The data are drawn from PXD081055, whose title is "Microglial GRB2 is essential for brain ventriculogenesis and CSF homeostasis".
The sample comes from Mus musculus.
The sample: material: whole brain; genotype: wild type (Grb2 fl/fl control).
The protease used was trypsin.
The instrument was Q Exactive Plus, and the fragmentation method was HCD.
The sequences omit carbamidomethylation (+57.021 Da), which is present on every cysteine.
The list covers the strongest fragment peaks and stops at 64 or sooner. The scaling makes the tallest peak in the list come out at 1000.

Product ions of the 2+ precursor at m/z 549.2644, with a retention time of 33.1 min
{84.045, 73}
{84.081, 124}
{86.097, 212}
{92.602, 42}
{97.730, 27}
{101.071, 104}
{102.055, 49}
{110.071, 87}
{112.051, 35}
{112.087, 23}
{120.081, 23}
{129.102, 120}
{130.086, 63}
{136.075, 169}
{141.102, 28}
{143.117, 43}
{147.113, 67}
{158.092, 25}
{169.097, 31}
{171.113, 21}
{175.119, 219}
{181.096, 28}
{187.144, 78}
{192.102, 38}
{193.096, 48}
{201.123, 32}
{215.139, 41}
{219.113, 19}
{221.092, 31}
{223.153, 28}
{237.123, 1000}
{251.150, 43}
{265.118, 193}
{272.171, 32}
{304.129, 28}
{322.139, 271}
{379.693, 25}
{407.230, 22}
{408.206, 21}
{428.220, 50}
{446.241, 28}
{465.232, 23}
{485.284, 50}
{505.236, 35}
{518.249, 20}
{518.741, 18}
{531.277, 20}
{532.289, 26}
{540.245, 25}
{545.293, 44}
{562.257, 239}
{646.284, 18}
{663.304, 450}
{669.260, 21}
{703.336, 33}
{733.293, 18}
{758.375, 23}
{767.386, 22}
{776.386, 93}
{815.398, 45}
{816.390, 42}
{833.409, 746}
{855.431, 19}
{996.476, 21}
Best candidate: TYGLTGSQDR (confidence 99%)
Mods: none; Elemental formula: C45H72N14O18; Calculated mass: 1096.5149 Da; Backbone bonds with an ion: 7 of 9; Source protein: Ubiquitin-like modifier-activating enzyme 1 (Uba1, Q02053); Position in protein: 775-784; Measured neutral mass: 1096.514 Da; Termini: one end was not made by the enzyme
Fragment assignments:
- 84.045: imm. Q-NH3
- 86.097: imm. L/I
- 101.071: imm. Q
- 112.087: imm. R-NH3
- 136.075: imm. Y
- 143.117: GL-CO internal
- 158.092: y1-NH3
- 171.113: GL internal
- 175.119: y1
- 187.144: LT-CO internal
- 193.096: YG-CO internal
- 215.139: LT internal
- 221.092: YG internal
- 237.123: a2
- 265.118: b2
- 304.129: b3-H2O
- 322.139: b3
- 379.693: y7-H2O^2+
- 408.206: y8-H2O^2+
- 505.236: y4
- 562.257: y5
- 646.284: y6-NH3
- 663.304: y6
- 758.375: y7-H2O
- 776.386: y7
- 815.398: y8-H2O
- 816.390: y8-NH3
- 833.409: y8
- 996.476: y9